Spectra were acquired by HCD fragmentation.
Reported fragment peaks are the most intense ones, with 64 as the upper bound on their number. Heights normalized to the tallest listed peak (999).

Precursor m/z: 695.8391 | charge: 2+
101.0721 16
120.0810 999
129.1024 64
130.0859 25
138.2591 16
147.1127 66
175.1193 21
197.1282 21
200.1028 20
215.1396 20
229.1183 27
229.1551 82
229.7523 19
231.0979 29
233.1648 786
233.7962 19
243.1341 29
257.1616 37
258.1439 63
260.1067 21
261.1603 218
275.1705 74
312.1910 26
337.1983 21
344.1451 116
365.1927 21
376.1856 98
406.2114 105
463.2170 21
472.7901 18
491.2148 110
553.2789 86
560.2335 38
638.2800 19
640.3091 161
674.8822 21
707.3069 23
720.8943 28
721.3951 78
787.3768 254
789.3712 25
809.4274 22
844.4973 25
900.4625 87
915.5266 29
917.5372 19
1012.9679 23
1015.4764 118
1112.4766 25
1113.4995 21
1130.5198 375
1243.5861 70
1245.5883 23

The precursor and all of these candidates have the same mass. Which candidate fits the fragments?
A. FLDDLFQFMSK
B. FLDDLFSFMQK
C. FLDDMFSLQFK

The peptide is FLDDLFSFMQK (B).

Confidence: confident, 99%
Annotated peaks: 147.1127 [y1], 275.1705 [y2], 406.2114 [y3], 553.2789 [y4], 640.3091 [y5], 787.3768 [y6], 900.4625 [y7], 1015.4764 [y8], 1130.5198 [y9], 1243.5861 [y10], 261.1603 [b2], 376.1856 [b3], 491.2148 [b4], 129.1024 [y1-H2O], 130.0859 [y1-NH3], 257.1616 [y2-H2O], 258.1439 [y2-NH3], 1113.4995 [y9-NH3], 233.1648 [a2], 463.2170 [a4], 229.1183 [int(LD)], 260.1067 [int(MQ)], 344.1451 [int(LDD)], 101.0721 [imm. Q], 120.0810 [imm. F]